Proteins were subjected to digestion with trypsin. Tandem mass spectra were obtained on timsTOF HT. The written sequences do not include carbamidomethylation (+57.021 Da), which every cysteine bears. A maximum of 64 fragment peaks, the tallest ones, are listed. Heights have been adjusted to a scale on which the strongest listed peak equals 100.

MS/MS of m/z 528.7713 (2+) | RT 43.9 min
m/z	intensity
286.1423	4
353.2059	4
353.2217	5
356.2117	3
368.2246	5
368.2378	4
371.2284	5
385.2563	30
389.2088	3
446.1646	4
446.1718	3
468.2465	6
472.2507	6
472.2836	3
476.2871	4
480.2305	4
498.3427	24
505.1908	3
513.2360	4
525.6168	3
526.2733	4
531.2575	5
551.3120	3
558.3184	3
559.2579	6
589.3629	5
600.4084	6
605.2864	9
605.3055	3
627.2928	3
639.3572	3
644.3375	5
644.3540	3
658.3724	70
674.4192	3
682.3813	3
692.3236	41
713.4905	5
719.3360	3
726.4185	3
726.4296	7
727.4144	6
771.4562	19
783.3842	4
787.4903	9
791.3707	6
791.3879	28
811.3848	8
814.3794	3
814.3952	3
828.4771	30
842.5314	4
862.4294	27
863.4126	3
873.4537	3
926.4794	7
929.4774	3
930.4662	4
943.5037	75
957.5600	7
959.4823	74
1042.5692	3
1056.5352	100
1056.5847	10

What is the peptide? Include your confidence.
PPAVSTEEAR [0.99]

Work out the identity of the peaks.
y5+ = 605.2864 | y6+ = 692.3236 | y7+ = 791.3879 | y8+ = 862.4294 | y9+ = 959.4823 | b8+ = 811.3848 | prec+ = 1056.5352

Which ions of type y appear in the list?
y5, y6, y7, y8 and y9.

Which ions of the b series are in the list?
b8.

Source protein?
Peroxiredoxin (D1632_16730, A0A3M7L7N2), residues 180 to 189.

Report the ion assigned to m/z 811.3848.
The identity of the m/z 811.3848 peak is b8+: the first 8 residues (PPAVSTEE), charge 1+.